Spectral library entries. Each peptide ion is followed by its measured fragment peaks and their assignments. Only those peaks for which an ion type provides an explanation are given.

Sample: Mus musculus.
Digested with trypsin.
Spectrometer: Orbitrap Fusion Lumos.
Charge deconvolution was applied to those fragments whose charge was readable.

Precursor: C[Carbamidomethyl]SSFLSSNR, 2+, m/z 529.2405
m=120.08 i=9 <imm(F)>
m=133.04 i=25 <a1>
m=175.12 i=25 <y1>
m=220.07 i=27 <a2>
m=248.07 i=25 <b2>
m=317.09 i=29 <b3-18>
m=335.10 i=18 <b3>
m=376.19 i=17 <y3>
m=463.23 i=69 <y4>
m=520.24 i=16 <precursor-18(2+)>
m=576.31 i=56 <y5>
m=723.38 i=36 <y6>
m=810.41 i=100 <y7>
m=897.44 i=24 <y8>
Reliability: 0.99

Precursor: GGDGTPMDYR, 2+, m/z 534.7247
m=112.09 i=3 <imm(R-17)>
m=115.05 i=3 <b2>
m=136.08 i=5 <imm(Y)>
m=158.09 i=2 <y1-17>
m=159.08 i=3 <int GT>
m=175.12 i=6 <y1>
m=230.08 i=7 <b3>
m=338.18 i=32 <y2>
m=344.13 i=2 <int PMD>
m=370.13 i=15 <b5-18>
m=388.15 i=6 <b5>
m=411.18 i=5 <y7-18(2+)>
m=453.21 i=3 <y3>
m=584.25 i=5 <y4>
m=681.30 i=100 <y5>
m=782.35 i=3 <y6>
m=821.35 i=3 <y7-18>
m=839.38 i=7 <y7>
Reliability: 0.99

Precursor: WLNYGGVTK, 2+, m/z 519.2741
m=129.10 i=30 <y1-18>
m=130.09 i=20 <y1-17>
m=136.08 i=26 <imm(Y)>
m=147.11 i=40 <y1>
m=159.09 i=38 <imm(W)>
m=272.18 i=50 <a2>
m=300.17 i=12 <b2>
m=461.27 i=15 <y5>
m=510.75 i=100 <precursor-17(2+)>
m=624.34 i=22 <y6>
m=738.38 i=98 <y7>
m=851.46 i=67 <y8>
Reliability: 0.99